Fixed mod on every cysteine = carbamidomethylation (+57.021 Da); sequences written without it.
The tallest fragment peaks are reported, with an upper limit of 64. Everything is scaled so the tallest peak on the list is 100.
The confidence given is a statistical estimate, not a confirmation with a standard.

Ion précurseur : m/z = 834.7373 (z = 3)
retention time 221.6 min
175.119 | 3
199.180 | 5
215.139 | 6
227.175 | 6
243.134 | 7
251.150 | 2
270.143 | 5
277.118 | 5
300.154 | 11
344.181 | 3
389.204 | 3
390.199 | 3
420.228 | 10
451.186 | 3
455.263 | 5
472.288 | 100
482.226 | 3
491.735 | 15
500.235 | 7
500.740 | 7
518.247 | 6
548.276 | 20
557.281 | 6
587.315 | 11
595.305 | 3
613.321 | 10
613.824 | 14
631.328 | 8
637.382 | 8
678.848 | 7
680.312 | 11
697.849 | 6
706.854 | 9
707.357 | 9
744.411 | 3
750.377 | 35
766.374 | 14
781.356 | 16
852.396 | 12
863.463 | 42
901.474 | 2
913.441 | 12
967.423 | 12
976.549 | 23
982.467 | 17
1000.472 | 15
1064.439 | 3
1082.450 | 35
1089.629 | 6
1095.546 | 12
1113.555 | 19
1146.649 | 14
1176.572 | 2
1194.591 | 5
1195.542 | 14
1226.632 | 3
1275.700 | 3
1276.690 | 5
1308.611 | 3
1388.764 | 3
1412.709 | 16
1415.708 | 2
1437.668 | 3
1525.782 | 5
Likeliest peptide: SSLTEILSSFELLDDATMECLK
Estimated probability: 0.99
Other contenders: none found
Modifications: only the fixed ones
Calculated monoisotopic mass: 2501.1917 Da
Error: -0.7 ppm
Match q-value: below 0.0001
From protein: D-2-hydroxyglutarate dehydrogenase, mitochondrial (dhgd-1, G5EE46)
Position in protein: 270-291
Species: Caenorhabditis elegans
Neutral mass: 2501.190 Da
Residues the ladder does not order: S1-T4, S8-F10, M18-E19, C20-K22
Matched peaks: y3 = 420.228 | y5 = 680.312 | y6 = 781.356 | y7 = 852.396 | y8 = 967.423 | y9 = 1082.450 | y10 = 1195.542 | y11 = 1308.611 | y12 = 1437.668 | b4 = 389.204 | b5 = 518.247 | b6 = 631.328 | b7 = 744.411 | b11 = 1194.591 | y9-H2O = 1064.439 | b3-H2O = 270.143 | b5-H2O = 500.235 | b6-H2O = 613.321 | b11-H2O = 1176.572 | int LTE = 344.181 | int SSFE = 451.186

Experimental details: organism=Caenorhabditis elegans. Sample conditions: material: whole worms; extract: tryptic digest of worm lysate. Digestion was done with trypsin. Instrument: Q Exactive.